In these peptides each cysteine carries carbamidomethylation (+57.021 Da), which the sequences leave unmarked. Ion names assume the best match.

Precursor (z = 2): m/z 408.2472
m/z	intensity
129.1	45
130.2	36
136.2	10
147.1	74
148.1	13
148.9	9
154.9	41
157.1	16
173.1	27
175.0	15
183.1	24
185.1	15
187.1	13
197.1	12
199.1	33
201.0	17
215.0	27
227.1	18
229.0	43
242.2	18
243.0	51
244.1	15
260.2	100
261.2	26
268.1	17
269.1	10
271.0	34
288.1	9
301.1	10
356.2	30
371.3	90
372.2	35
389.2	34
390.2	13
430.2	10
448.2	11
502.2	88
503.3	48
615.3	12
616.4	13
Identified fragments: 147.1 -> y1 +K, 260.2 -> y2 +I, 389.2 -> y3 +E, 502.2 -> y4 +L, 615.3 -> y5 +I, 201.0 -> b2 +EA, 129.1 -> y1-H2O, 242.2 -> y2-H2O, 183.1 -> b2-H2O, 173.1 -> a2
Best match: EAILEIK - near certain
PTMs: none
Precursor mass error: -0.2 ppm
Matched intensity: 38%
Bond coverage: 5 of 6
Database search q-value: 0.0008
From protein: Peptide chain release factor 1 (prfA, Q110D7)
Residues: 166-172

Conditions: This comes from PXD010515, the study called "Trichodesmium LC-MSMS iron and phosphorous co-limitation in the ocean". In terms of species, the sample is from Trichodesmium erythraeum IMS101. The sample: strain: IMS101. Proteolysis was carried out with trypsin. Instrument used: Orbitrap Fusion. Fragment m/z values are accurate only to about 0.5.